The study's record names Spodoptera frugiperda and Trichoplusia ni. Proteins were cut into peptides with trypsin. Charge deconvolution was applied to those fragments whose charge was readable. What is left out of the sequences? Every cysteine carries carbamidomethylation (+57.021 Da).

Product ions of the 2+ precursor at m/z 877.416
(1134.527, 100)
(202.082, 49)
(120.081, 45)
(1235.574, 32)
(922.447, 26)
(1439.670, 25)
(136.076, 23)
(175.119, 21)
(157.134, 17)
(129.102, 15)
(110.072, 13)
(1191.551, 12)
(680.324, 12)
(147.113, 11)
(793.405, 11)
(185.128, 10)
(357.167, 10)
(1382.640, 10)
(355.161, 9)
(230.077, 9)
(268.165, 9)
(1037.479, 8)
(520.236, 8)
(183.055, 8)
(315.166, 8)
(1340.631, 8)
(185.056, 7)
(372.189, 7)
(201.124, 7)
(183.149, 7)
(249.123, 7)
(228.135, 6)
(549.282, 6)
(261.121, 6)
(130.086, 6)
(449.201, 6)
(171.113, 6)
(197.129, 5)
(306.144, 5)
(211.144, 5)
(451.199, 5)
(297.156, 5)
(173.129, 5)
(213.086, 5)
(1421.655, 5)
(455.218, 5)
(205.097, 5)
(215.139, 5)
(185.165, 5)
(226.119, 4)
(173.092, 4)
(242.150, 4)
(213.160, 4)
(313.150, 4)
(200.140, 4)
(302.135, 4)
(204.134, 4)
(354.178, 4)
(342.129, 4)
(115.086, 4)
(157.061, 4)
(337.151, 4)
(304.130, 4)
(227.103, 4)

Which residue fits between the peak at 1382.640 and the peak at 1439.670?
The gap comes to 57.030. The residue that fits is glycine (G), residue mass 57.021.

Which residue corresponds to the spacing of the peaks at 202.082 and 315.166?
Difference 113.084, in line with leucine or isoleucine (L/I) (residue mass 113.084).

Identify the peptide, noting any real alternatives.
* SNLGFTPDELMTCIR | 99%

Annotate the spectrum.
1134.527	y9
202.082	b2
120.081	immonium F
1235.574	y10
922.447	y7
1439.670	y12
175.119	y1
680.324	y5
793.405	y6
1382.640	y11
355.161	b4-NH3
1037.479	y8
315.166	b3
185.056	b2-NH3
372.189	b4
249.123	int(FT)
228.135	int(NL)
549.282	y4
171.113	int(LG)
306.144	int(GFT)
297.156	b3-H2O
213.086	int(PD)
1421.655	y12-H2O
205.097	int(GF)
200.140	int(NL-CO)
354.178	b4-H2O
342.129	int(PDE)

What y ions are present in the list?
y1, y4, y5, y6, y7, y8, y9, y10, y11 and y12.

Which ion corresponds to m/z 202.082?
The ion at m/z 202.082 is b2, corresponding to the first 2 residues (SN), charge 1+.

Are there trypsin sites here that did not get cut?
No.